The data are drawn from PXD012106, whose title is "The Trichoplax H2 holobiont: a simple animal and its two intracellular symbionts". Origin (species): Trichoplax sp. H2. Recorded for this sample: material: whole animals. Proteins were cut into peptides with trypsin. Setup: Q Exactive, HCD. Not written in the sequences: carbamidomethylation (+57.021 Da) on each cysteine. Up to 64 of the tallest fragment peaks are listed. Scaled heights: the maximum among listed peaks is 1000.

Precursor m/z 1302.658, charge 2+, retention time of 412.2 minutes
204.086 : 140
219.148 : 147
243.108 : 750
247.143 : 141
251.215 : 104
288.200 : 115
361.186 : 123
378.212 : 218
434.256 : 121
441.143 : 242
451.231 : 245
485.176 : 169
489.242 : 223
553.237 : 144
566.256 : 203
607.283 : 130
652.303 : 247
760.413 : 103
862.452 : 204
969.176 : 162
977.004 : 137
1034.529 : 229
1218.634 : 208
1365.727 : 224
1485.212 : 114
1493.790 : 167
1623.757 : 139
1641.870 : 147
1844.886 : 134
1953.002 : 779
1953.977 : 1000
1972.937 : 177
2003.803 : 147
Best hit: FVNQYPNTFQFALTAADIESSLK
ID confidence: highly likely
Other possibilities: none
Modifications: none | Formula: C120H178N28O37 | Calculated mass: 2603.2908 Da | Backbone bonds with an ion: 10 of 22 | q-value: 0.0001 | Protein match: Dipeptidase (TRIADDRAFT_63860, B3RVF6) | Protein positions: 113-135 | Neutral mass: 2603.301 Da
Fragment annotation: 219.148 is a2, 247.143 is b2, 361.186 is b3, 434.256 is y4, 489.242 is b4, 652.303 is b5, 862.452 is y8, 977.004 is y18(2+), 1034.529 is y10, 1218.634 is y12, 1365.727 is y13, 1493.790 is y14, 1953.002 is y18